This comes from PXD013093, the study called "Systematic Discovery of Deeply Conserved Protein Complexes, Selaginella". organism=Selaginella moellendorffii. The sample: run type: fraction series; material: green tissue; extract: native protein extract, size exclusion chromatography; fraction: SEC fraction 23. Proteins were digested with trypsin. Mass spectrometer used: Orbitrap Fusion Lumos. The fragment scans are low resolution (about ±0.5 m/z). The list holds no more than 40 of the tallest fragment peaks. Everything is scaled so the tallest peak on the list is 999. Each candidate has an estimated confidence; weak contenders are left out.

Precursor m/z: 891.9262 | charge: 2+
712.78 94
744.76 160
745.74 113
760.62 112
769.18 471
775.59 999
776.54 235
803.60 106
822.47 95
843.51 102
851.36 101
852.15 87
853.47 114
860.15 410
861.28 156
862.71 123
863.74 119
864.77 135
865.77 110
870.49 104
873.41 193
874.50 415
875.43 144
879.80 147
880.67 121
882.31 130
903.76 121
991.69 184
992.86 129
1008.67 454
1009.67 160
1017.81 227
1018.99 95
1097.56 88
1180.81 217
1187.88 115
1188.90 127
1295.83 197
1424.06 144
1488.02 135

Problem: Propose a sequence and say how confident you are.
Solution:
#1 VFLGADYNQPM(ox)EVQR, 0.99

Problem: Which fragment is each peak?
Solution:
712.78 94 y12++
744.76 160 ?
745.74 113 ?
760.62 112 ?
769.18 471 y13++
775.59 999 y6
776.54 235 y6 iso1
803.60 106 ?
822.47 95 ?
843.51 102 ?
851.36 101 ?
852.15 87 ?
853.47 114 ?
860.15 410 ?
861.28 156 ?
862.71 123 b8-H2O
863.74 119 ?
864.77 135 ?
865.77 110 ?
870.49 104 ?
873.41 193 ?
874.50 415 ?
875.43 144 ?
879.80 147 ?
880.67 121 ?
882.31 130 ?
903.76 121 y7
991.69 184 b9-NH3
992.86 129 b9-NH3 iso1
1008.67 454 b9
1009.67 160 b9 iso1
1017.81 227 y8
1018.99 95 y8 iso1
1097.56 88 ?
1180.81 217 y9
1187.88 115 ?
1188.90 127 ?
1295.83 197 y10
1424.06 144 ?
1488.02 135 ?

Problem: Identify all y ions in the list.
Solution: y6, y7, y8, y9, y10, y12 and y13.